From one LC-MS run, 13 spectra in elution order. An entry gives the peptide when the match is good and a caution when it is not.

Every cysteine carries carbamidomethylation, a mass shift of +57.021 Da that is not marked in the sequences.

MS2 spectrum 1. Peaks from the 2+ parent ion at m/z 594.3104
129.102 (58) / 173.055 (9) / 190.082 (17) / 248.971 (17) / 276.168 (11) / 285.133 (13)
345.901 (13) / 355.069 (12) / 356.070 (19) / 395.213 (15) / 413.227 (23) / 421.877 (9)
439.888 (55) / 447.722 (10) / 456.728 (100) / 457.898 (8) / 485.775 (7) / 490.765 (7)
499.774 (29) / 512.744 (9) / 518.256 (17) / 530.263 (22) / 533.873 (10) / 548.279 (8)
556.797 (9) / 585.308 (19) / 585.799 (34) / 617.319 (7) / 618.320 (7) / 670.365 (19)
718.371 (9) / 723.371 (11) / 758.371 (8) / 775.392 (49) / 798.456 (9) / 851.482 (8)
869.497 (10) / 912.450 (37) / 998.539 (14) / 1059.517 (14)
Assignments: y2 190.082, y5 518.256, y6 617.319, y7 718.371, y8 775.392, y9 912.450, y9²⁺ 456.728, y10 1059.517, y10²⁺ 530.263, b2 276.168, b3 413.227, b6 670.365, b7 798.456, b8 869.497, b9 998.539, b9²⁺ 499.774, b10²⁺ 556.797, y2-NH3 173.055, y8-NH3 758.371, y9-H2O²⁺ 447.722, b3-H2O 395.213, b8-H2O 851.482, b9-H2O²⁺ 490.765, b10-NH3²⁺ 548.279, precursor-H2O²⁺ 585.308, precursor-NH3²⁺ 585.799, FH internal 285.133
Leading candidate: KFHGTVKAENG
Reliability: 99%
Molecular formula: C52H82N16O16
Explained intensity: 69%
From protein: Glyceraldehyde-3-phosphate dehydrogenase (GAPDH, P04406)

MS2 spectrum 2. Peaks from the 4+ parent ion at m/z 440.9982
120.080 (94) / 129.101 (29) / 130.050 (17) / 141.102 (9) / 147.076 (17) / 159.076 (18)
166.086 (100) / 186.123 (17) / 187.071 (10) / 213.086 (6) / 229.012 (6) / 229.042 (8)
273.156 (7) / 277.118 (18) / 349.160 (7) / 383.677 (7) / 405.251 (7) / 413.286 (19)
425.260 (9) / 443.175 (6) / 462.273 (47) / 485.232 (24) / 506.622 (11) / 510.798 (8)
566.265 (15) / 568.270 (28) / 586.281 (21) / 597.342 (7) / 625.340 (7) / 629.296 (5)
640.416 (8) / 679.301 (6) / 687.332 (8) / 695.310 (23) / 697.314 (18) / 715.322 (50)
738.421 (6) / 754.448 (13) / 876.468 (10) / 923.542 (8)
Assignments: y3 425.260, y6 738.421, y13³⁺ 506.622
Leading candidate: KDPEKRPTAAELLRH
Reliability: 60%
Could also be: another sequence or form, 40%

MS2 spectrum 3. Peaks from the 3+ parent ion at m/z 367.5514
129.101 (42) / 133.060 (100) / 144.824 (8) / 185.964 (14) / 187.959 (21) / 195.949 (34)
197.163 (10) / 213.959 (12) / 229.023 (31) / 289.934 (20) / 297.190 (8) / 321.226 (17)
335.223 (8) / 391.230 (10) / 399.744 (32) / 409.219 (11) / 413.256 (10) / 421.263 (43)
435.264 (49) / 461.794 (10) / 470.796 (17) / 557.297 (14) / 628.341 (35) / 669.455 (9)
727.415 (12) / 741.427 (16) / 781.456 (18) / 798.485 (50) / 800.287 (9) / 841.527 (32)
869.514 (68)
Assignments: y2 133.060, b6²⁺ 335.223, b7 798.485, b7²⁺ 399.744, b8 869.514, b8²⁺ 435.264, b7-NH3 781.456, b7-NH3²⁺ 391.230, a8 841.527
Leading candidate: KITRGIEAVGG
Reliability: 90%
Molecular formula: C47H85N15O15
Explained intensity: 48%
From protein: Cytochrome b-c1 complex subunit 2, mitochondrial (UQCRC2, P22695)

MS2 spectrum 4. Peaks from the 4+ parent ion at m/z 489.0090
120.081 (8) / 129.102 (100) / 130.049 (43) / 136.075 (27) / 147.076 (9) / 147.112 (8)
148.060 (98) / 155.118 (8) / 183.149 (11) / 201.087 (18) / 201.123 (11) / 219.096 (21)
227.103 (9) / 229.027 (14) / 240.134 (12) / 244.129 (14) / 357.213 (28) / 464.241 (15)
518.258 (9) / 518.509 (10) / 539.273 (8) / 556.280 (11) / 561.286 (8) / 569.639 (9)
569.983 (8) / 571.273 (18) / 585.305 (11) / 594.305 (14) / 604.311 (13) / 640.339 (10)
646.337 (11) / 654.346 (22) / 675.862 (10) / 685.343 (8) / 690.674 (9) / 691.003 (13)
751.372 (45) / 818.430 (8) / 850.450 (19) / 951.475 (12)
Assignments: y1 148.060, y2 219.096, y6 646.337, b3 357.213, b8²⁺ 464.241, b10²⁺ 556.280, b12²⁺ 654.346, b15²⁺ 818.430, y1-H2O 130.049, y2-H2O 201.087, b2-H2O 240.134, PSKEE internal 571.273
Leading candidate: KEVPSKEEPSPVKAEVAE
Reliability: 90%
Molecular formula: C85H141N21O31
Explained intensity: 41%
From protein: Microtubule-associated protein 1B (MAP1B, P46821)

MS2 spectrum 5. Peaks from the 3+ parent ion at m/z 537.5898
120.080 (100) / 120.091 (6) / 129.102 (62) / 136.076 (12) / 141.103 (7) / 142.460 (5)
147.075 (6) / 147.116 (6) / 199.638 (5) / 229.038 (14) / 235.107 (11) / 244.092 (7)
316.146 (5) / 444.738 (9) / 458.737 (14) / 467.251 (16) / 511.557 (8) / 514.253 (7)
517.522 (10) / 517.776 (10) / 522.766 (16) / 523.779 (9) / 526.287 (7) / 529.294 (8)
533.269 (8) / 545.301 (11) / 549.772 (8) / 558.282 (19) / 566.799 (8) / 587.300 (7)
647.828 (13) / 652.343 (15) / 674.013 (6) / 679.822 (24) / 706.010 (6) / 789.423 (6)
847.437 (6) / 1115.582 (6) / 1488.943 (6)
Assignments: b7²⁺ 458.737, b8²⁺ 522.766, b9 1115.582, b9²⁺ 558.282, b11²⁺ 679.822, y2-H2O 235.107, b8-NH3²⁺ 514.253, b9-NH3²⁺ 549.772, QD internal 244.092, Imm-F 120.080
Leading candidate: KRM[+15.9949]QDQLQAQDFS
Reliability: 90%
Molecular formula: C66H107N21O24S
Explained intensity: 42%
From protein: EH domain-containing protein 3 (EHD3, Q9NZN3)

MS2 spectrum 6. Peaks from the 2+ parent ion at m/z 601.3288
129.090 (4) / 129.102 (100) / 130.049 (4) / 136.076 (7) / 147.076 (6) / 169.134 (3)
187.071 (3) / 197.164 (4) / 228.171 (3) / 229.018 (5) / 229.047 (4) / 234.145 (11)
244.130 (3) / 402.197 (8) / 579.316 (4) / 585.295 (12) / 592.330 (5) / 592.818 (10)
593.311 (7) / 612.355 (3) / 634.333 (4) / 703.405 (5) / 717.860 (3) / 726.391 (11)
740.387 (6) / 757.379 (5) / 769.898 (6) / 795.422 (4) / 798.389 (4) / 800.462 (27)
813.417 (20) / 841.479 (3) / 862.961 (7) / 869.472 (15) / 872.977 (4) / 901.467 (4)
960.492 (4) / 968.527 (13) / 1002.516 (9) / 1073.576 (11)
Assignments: y7 703.405, y8 800.462, y10 1002.516, b4 402.197, precursor-H2O²⁺ 592.330, precursor-NH3²⁺ 592.818
Leading candidate: KASDPASSLRVA
Reliability: 90%
Molecular formula: C50H88N16O18
Explained intensity: 17%
From protein: RalBP1-associated Eps domain-containing protein 1 (REPS1, Q96D71)

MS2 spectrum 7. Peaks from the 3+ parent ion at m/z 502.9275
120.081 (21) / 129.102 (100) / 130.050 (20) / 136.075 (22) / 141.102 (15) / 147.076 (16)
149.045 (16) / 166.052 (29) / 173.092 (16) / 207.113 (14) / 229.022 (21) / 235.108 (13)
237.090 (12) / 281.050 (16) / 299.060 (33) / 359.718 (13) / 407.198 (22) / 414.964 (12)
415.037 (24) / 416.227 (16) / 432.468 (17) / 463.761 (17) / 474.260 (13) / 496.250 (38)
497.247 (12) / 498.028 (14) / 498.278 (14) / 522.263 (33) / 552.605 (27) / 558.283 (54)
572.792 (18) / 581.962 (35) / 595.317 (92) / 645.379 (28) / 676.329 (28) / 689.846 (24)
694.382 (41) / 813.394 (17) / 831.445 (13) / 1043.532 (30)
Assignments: y4 496.250, y5 595.317, y6 694.382, y7 831.445, y7²⁺ 416.227, y9 1043.532, y9²⁺ 522.263, y10²⁺ 572.792, y12²⁺ 689.846, b6 676.329, b7 813.394, b7²⁺ 407.198, precursor-NH3³⁺ 497.247, SF-CO internal 207.113, SF internal 235.108, Imm-F 120.081, Imm-Y 136.075
Leading candidate: KSFTPDHVVYARS
Reliability: 99%
Molecular formula: C68H103N19O20
Explained intensity: 45%
From protein: Caveolae-associated protein 1 (CAVIN1, Q6NZI2)

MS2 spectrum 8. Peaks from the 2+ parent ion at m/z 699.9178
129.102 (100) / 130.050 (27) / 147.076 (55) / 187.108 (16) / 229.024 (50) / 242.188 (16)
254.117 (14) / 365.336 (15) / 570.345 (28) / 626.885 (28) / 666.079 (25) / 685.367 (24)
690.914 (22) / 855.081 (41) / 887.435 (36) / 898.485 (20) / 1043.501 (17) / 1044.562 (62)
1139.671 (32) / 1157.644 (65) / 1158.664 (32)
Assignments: y1 147.076, y8 1044.562, y9 1157.644, b2 242.188, b9 1139.671, b9²⁺ 570.345, b10²⁺ 626.885, y1-NH3 130.050, precursor-H2O²⁺ 690.914
Leading candidate: KIIKERELELQ
Reliability: 90%
Molecular formula: C62H111N17O19
Explained intensity: 46%
From protein: Spectrin alpha chain, non-erythrocytic 1 (SPTAN1, Q13813)

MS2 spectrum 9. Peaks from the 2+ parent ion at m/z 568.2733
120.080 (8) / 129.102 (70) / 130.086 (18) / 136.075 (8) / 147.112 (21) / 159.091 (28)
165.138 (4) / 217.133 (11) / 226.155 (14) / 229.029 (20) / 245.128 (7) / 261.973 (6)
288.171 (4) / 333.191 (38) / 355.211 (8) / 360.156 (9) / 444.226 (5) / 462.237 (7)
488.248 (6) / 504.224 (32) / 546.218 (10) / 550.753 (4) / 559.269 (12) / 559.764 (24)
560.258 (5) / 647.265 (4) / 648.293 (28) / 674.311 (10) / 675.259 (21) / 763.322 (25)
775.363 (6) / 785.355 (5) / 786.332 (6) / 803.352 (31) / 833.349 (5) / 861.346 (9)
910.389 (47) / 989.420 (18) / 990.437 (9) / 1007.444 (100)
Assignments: y1 147.112, y2 333.191, y3 462.237, y5 648.293, y6 763.322, y7 910.389, y8 1007.444, y8²⁺ 504.224, b2 226.155, b4 488.248, b6 674.311, b7 803.352, b8 989.420, y1-H2O 129.102, y1-NH3 130.086, y3-H2O 444.226, b3-H2O 355.211, b7-NH3 786.332, a7 775.363, precursor-H2O²⁺ 559.269, precursor-NH3²⁺ 559.764, PF-CO internal 217.133, PF internal 245.128, PFD internal 360.156, PFDGE internal 546.218, PFDGEE internal 675.259, Imm-F 120.080, Imm-W 159.091
Leading candidate: KPFDGEEWK
Reliability: 99%
Molecular formula: C53H74N12O16
Explained intensity: 88%
From protein: Contactin-1 (CNTN1, Q12860)

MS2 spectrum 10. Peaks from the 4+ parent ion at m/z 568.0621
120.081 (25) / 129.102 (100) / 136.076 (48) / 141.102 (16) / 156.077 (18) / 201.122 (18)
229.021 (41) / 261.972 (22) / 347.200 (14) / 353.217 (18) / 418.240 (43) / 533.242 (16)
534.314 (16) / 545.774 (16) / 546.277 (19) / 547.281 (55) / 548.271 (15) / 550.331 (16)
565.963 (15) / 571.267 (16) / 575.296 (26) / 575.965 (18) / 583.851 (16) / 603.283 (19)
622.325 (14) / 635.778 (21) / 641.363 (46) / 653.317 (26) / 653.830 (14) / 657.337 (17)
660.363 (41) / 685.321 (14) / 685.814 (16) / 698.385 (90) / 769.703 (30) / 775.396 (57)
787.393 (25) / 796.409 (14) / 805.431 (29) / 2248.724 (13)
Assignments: y3 347.200, y4 418.240, y5 547.281, y6 660.363, y7 775.396, b11²⁺ 534.314, b12²⁺ 583.851, b13²⁺ 641.363, b14²⁺ 698.385, b16²⁺ 805.431, b3-NH3 353.217
Leading candidate: KLQVVGRAGTGVDNVDLEAATR
Reliability: 90%
Molecular formula: C95H165N31O33
Explained intensity: 39%
From protein: D-3-phosphoglycerate dehydrogenase (PHGDH, O43175)

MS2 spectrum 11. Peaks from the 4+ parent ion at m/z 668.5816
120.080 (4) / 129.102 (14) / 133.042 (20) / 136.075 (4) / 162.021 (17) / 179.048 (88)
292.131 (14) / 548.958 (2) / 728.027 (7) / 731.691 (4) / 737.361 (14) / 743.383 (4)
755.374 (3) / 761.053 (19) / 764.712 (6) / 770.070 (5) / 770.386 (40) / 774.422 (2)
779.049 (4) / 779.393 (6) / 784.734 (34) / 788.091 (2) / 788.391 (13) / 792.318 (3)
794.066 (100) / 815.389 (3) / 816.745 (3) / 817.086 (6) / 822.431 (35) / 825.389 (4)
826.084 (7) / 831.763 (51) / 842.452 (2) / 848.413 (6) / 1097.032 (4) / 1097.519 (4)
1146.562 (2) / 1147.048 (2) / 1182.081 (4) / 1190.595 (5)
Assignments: y1 179.048, y2 292.131, y20³⁺ 815.389, y21³⁺ 848.413, b13²⁺ 825.389, b18³⁺ 737.361, b19³⁺ 770.386, b20²⁺ 1190.595, b20³⁺ 794.066, b21³⁺ 831.763, b18-NH3²⁺ 1097.032, b19-NH3²⁺ 1146.562, b20-NH3²⁺ 1182.081, Imm-F 120.080, Imm-C(cam) 133.042
Leading candidate: KVCREFTEREQGEVRFSAVALC
Reliability: 90%
Molecular formula: C113H183N35O36S2
Explained intensity: 63%
From protein: Ubiquitin carboxyl-terminal hydrolase isozyme L1 (UCHL1, P09936)

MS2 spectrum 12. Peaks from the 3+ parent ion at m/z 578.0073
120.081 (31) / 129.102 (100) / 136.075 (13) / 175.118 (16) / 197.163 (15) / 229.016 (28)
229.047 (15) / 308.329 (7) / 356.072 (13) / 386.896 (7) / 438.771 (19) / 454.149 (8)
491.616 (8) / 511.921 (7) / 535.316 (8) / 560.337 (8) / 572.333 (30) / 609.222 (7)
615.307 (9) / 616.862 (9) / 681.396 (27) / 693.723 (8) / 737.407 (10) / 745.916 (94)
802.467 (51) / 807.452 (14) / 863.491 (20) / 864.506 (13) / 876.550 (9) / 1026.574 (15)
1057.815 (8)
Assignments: y1 175.118, y7 876.550, y7²⁺ 438.771, y9²⁺ 560.337, y11²⁺ 681.396, y12²⁺ 745.916, y13²⁺ 802.467, y12-NH3²⁺ 737.407, precursor-NH3³⁺ 572.333, Imm-F 120.081
Leading candidate: KIEEIKDFLLTARR
Reliability: 90%
Molecular formula: C78H134N22O22
Explained intensity: 47%
From protein: Large ribosomal subunit protein eL38 (RPL38, P63173)

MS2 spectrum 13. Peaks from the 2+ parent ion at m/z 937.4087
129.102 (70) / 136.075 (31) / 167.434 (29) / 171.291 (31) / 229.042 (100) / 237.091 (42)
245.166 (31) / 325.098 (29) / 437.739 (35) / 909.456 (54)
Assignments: y2 237.091, b9 909.456, Imm-Y 136.075
Leading candidate: KLSAEPAPDFSDYSEM[+15.9949]A
Reliability: 60%
Could also be: another sequence or form, 40%

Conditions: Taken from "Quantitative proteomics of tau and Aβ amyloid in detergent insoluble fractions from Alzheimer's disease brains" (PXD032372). Sampled organism(s): Homo sapiens. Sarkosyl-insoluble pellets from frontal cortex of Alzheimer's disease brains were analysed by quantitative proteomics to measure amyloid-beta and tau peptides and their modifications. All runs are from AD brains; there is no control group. Sample conditions: material: frontal cortex; clinical group: Alzheimer's disease. Protease for the digest: Lys-N. Measured on Orbitrap Eclipse (HCD).